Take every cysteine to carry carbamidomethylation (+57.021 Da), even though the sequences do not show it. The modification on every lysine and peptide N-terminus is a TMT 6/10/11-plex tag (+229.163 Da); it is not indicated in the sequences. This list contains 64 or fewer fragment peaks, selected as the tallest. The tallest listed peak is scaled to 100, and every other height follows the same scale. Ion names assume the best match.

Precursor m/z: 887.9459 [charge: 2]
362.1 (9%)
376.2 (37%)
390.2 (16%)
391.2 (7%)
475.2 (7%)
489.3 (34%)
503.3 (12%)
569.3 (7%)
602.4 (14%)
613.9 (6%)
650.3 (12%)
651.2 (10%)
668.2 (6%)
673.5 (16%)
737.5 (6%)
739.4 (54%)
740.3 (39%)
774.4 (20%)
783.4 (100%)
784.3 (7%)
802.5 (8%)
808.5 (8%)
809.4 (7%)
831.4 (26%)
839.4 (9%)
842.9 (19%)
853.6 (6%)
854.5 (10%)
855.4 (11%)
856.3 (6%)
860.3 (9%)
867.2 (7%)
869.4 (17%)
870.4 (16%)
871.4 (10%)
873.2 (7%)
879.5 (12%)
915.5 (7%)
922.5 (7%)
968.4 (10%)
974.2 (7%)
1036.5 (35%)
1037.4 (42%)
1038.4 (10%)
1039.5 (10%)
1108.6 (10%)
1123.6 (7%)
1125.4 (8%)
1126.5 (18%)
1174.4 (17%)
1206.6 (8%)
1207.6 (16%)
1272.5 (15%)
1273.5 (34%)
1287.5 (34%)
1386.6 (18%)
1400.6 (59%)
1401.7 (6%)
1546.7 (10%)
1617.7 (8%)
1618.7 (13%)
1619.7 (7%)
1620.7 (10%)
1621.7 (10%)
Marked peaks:
- 569.3: y4
- 668.2: y5 +V
- 739.4: y6 +A
- 854.5: y7 +D
- 1125.4: y10 +SAI
- 1272.5: y11 +F
- 390.2: b1 +C
- 503.3: b2 +I
- 650.3: b3 +F
- 737.5: b4 +S
- 808.5: b5 +A
- 1036.5: b7 +ID
- 1206.6: b9 +AV
- 1108.6: y10-NH3
- 362.1: a1
Candidate sequences:
1) CIFSAIDAVYCAR [99%]
Mods: only the fixed ones; Formula: C75[13C]4H124N19[15N]O22S2; Explained intensity: 21%; Cleavages seen: 9 of 12; Protein match: THO complex subunit 2 (THOC2, Q8NI27); Residues: 986-998; Species: Homo sapiens; Residues whose order the peaks leave open: Y10-R13

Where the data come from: Material from Homo sapiens was analysed. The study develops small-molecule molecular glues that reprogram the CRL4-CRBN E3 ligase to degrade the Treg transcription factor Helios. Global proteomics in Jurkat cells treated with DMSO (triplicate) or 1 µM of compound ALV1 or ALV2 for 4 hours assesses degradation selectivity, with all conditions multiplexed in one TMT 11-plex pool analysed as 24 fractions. The sample: run type: fraction series; strain: Jurkat; material: cells; health: T-cell acute lymphoblastic leukemia cell line; time: 4 hours; tmt channels: vehicle (DMSO) x3, ALV1 1 µM, ALV2 1 µM; fraction: 1. Proteolytic enzyme: trypsin. Fragmentation by CID; spectra measured on Orbitrap Fusion Lumos. Low-resolution MS/MS; allow 0.5 m/z on fragment masses.